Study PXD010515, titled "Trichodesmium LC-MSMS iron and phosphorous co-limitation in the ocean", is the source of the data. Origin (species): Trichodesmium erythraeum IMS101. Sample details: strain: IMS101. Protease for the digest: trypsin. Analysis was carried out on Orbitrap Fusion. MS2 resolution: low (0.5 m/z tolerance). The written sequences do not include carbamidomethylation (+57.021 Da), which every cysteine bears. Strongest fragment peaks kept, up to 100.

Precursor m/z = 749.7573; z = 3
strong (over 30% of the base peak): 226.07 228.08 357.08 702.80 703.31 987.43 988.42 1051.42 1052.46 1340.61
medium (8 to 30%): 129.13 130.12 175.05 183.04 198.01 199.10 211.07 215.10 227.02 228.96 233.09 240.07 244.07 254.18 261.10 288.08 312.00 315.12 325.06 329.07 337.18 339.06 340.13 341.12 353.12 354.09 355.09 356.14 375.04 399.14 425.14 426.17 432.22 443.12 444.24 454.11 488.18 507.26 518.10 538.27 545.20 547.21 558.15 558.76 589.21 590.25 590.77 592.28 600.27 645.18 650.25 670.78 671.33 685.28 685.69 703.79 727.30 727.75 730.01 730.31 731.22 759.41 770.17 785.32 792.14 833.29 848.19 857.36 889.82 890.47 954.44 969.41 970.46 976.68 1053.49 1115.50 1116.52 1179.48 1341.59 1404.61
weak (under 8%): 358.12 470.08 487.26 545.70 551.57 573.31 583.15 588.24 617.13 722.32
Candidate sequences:
- LNEILFLPQKPYM(ox)VLGSLR [almost certain, 99%]
Modifications: oxidation on M13 | Monoisotopic mass: 2246.2497 Da | Explained intensity: 25% | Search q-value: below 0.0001 | Organism: Trichodesmium erythraeum | Measured neutral mass: 2246.250 Da
Ions assigned:
m/z 175.05: y1 +R
m/z 288.08: y2 +L
m/z 375.04: y3 +S
m/z 432.22: y4 +G
m/z 545.20: y5 +L
m/z 954.44: y8 +YM(ox)V
m/z 1051.42: y9 +P
m/z 1179.48: y10 +K
m/z 1404.61: y12 +PQ
m/z 702.80: y12^2+
m/z 759.41: y13^2+ +L
m/z 228.08: b2 +LN
m/z 357.08: b3 +E
m/z 470.08: b4 +I
m/z 583.15: b5 +L
m/z 730.31: b6 +F
m/z 211.07: b2-NH3
m/z 339.06: b3-H2O
m/z 340.13: b3-NH3
m/z 329.07: a3